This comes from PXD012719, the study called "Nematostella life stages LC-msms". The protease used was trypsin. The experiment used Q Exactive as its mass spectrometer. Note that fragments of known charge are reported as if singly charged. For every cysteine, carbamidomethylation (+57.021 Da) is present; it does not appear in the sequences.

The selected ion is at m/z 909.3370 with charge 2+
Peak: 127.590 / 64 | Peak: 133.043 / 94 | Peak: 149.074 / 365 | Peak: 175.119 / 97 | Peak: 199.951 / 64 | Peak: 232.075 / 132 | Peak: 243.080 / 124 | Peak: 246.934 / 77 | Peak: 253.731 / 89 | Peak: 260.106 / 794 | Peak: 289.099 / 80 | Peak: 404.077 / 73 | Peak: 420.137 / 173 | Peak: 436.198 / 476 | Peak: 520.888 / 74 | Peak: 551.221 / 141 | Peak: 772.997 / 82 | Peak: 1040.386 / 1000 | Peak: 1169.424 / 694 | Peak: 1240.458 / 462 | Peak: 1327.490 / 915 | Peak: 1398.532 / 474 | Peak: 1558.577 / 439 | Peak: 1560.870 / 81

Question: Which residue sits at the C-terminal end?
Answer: R (arginine).

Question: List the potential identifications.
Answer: MQCASAESCNQDCTR
Conf.: 99%

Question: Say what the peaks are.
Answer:
133.043,imm C(cam)
175.119,y1
232.075,internal-CA
243.080,b2-NH3
260.106,b2
420.137,b3
436.198,y3
551.221,y4
1040.386,y8
1169.424,y9
1240.458,y10
1327.490,y11
1398.532,y12
1558.577,y13